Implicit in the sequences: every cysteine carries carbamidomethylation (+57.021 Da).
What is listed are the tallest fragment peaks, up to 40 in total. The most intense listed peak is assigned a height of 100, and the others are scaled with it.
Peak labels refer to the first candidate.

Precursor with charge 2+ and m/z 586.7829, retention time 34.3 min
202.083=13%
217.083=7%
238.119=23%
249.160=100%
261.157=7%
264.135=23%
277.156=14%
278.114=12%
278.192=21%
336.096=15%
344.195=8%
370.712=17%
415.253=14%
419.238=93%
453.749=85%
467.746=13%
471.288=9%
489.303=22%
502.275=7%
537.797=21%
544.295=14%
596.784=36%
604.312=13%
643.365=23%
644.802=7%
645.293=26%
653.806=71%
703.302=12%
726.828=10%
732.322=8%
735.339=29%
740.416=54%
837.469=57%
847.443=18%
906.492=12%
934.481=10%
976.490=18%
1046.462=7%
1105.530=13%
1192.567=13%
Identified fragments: [(238.119, "b3-98"), (278.192, "y2"), (336.096, "b3"), (370.712, "y6^2"), (415.253, "y3"), (419.238, "y7^2"), (453.749, "y8-98^2"), (502.275, "y9-98^2"), (537.797, "prec-98^2"), (544.295, "y4"), (643.365, "y5"), (740.416, "y6"), (837.469, "y7"), (906.492, "y8-98")]
Interpretation: APS(ph)PPVEHPR(+6) 0.99
Modifications: phosphorylation on S3 and a heavy SILAC label on R10; Chemical formula: C42[13C]6H76N15O17P; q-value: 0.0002; Species: Homo sapiens; Neutral mass: 1171.551 Da; Residues whose order the peaks leave open: A1-S3, P9-R10

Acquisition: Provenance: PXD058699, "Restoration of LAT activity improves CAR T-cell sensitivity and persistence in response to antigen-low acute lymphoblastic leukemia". The specimen is from Homo sapiens. Conditions of this sample: strain: Jurkat (CD22BBz CAR clone) co-incubated with NALM6; material: cells; time: 15 min co-incubation; extract: phosphopeptides (TiO2 and Fe-NTA enrichment); fraction: high pH fraction 11. Protease for the digest: trypsin. The fragmentation method was HCD, and the measurements were made on Q Exactive HF-X.